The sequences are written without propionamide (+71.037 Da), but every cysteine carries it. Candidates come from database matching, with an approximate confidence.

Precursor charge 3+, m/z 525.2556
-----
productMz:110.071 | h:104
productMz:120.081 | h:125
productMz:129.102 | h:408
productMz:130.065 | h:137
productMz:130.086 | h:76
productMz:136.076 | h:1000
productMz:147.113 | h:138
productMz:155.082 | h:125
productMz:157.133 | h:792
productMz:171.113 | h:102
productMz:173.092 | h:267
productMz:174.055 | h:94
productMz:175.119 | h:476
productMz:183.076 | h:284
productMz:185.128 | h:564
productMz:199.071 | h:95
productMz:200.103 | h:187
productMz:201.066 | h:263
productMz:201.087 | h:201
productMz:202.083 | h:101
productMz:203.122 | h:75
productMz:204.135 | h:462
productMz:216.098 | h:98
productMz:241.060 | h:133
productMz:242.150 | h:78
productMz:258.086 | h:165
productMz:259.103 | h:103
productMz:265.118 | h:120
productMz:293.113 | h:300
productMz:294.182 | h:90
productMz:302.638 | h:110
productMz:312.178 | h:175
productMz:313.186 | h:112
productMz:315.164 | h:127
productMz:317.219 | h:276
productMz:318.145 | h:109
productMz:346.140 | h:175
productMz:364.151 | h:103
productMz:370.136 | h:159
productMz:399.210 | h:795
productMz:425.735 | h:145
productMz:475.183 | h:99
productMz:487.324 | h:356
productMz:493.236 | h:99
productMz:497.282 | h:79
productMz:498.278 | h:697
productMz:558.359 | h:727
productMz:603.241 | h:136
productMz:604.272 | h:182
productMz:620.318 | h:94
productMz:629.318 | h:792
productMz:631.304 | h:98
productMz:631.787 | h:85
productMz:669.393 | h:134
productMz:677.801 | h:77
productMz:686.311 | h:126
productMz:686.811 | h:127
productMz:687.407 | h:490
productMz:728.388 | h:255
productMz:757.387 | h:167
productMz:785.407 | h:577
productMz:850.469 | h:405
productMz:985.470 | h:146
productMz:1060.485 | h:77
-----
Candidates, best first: {"LAQSNGW[+31.9898]GVMVSHR": "probable, 85%"}
Modifications: dioxidation on W7 | Formula: C66H104N22O21S | Monoisotopic mass: 1572.7467 Da | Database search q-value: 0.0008 | Observed mass: 1572.745 Da | Residues the ladder does not order: L1-A2, S4-W7
Fragment ions: 175.12 (y1 +R) | 312.18 (y2 +H) | 399.21 (y3 +S) | 498.28 (y4 +V) | 629.32 (y5 +M) | 315.16 (y5 2+) | 728.39 (y6 +V) | 785.41 (y7 +G) | 185.13 (b2 +LA) | 313.19 (b3 +Q) | 985.47 (y8-H2O) | 493.24 (y8-H2O 2+) | 686.31 (y12-H2O 2+) | 686.81 (y12-NH3 2+) | 157.13 (a2) | 259.10 (internal SNG) | 110.07 (immonium H)

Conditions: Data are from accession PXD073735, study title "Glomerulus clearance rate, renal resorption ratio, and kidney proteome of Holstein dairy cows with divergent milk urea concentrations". Material from Bos taurus was analysed. The sample: strain: German Holstein; material: kidney cortex and medulla; medium: total mixed ration, 15% crude protein. Proteolysis was carried out with trypsin. Instrument of acquisition: Q Exactive HF.